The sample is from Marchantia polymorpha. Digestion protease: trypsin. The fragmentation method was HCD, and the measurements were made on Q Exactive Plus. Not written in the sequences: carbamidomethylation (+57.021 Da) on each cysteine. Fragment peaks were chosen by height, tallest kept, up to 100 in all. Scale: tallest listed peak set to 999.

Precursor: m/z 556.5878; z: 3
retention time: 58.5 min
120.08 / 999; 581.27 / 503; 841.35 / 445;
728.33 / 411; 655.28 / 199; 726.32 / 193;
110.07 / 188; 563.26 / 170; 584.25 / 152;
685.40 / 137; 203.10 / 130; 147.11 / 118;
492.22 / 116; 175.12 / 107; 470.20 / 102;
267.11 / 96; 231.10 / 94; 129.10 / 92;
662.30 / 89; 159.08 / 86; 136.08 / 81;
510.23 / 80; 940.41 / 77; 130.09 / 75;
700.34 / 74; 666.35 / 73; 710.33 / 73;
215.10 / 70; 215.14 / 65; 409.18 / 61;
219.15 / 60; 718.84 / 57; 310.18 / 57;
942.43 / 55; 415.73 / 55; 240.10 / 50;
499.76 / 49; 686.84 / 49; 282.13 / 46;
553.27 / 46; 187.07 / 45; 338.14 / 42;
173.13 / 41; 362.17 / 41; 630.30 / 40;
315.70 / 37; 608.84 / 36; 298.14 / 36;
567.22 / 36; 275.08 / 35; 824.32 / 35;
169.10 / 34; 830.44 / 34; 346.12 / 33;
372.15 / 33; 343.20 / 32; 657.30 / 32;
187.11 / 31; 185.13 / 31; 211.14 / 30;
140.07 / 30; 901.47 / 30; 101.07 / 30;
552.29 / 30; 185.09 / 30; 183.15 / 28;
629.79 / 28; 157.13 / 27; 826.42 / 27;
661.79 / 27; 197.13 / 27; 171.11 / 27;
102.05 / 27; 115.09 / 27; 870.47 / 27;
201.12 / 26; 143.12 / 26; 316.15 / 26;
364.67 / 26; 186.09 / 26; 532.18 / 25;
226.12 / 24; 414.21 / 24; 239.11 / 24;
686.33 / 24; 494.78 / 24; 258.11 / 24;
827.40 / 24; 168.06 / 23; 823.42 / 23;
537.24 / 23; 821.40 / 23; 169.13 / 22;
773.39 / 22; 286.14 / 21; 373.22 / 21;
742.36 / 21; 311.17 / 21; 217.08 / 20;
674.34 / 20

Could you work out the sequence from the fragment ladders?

The precursor sits at m/z 556.5878 with charge 3+, so the neutral mass is 1666.742 Da.

The y series is read from the C-terminus and starts from water plus a proton (19.018):
y1 147.11: +128.09 = K
y2 310.18: +163.07 = Y
y3 470.20: +160.02 = C(+57.02)
y4 584.25: +114.05 = N
y5 655.28: +71.03 = A
y6 726.32: +71.04 = A
y7 841.35: +115.03 = D
y8 940.41: +99.06 = V
Taking the last y ion from MH+ leaves 727.34 = unidentified residues

b ions read from the N-terminal end; the starting point is a proton (1.007):
b2 267.11: +266.10 = a gap that could be E + H
b3 338.14: +71.03 = A
b4 409.18: +71.04 = A
b5 510.23: +101.05 = T
b6 581.27: +71.04 = A
b7 728.33: +147.06 = F
b8 827.40: +99.07 = V
b9 942.43: +115.03 = D

Together the steps give <266.10>AATAFVDAANCYK, with each open stretch written as its mass.

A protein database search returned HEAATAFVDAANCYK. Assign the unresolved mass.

The gap of 266.10 is HE, calculated 266.102.
Peptide mass: 1666.741 Da (calculated).

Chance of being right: 0.99
Peak labels:
  102.05 imm. E
  110.07 imm. H
  120.08 imm. F
  129.10 y1-H2O
  130.09 y1-NH3
  136.08 imm. Y
  147.11 y1
  159.08 int(DA-CO)
  186.09 int(AN)
  187.07 int(DA)
  187.11 int(VD-CO)
  215.10 int(VD)
  239.11 a2
  258.11 int(DAA)
  267.11 b2
  275.08 int(NC)
  282.13 b6-H2O^2
  286.14 int(VDA)
  310.18 y2
  338.14 b3
  346.12 int(ANC)
  362.17 int(FVD)
  364.67 b7^2
  372.15 int(DAAN)
  409.18 b4
  414.21 b8^2
  470.20 y3
  492.22 b5-H2O
  510.23 b5
  553.27 a6
  563.26 b6-H2O
  567.22 y4-NH3
  581.27 b6
  584.25 y4
  655.28 y5
  657.30 y12-NH3^2
  700.34 a7
  710.33 b7-H2O
  726.32 y6
  728.33 b7
  824.32 y7-NH3
  827.40 b8
  841.35 y7
  940.41 y8
  942.43 b9